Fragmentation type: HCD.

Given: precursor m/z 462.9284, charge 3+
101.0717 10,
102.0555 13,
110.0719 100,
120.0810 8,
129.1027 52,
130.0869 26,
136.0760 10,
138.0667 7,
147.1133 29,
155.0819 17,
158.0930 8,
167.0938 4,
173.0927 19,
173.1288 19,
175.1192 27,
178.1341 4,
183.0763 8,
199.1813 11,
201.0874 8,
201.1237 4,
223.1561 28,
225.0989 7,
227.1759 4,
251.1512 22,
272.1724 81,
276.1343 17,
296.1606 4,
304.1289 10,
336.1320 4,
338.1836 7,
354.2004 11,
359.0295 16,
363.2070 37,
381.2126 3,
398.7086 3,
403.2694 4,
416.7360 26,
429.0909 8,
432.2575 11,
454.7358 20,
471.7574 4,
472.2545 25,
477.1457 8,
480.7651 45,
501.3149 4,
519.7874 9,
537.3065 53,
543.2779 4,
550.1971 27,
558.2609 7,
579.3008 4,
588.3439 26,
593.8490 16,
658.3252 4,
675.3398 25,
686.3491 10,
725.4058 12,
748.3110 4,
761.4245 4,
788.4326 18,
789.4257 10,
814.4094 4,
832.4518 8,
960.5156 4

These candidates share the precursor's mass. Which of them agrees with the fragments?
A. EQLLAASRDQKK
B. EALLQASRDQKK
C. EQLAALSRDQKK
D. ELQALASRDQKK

B, i.e. EALLQASRDQKK. Compare the matched b and y ions: 6 for A, 11 for B, 4 for C and 6 for D.

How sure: 0.99
Ions assigned: y9 2+ = 537.3065; y1-H2O = 129.1027; y8 2+ = 480.7651; y1 = 147.1133; y1-NH3 = 130.0869; y7 2+ = 416.7360; y8-NH3 2+ = 472.2545; a2 = 173.0927; y10 2+ = 593.8490; a1 = 102.0555; imm. Q = 101.0717; b2-H2O = 183.0763; y7 = 832.4518; b2 = 201.0874; y8-H2O 2+ = 471.7574; y8 = 960.5156; b3-H2O = 296.1606; y3 = 403.2694; y6 = 761.4245; y6 2+ = 381.2126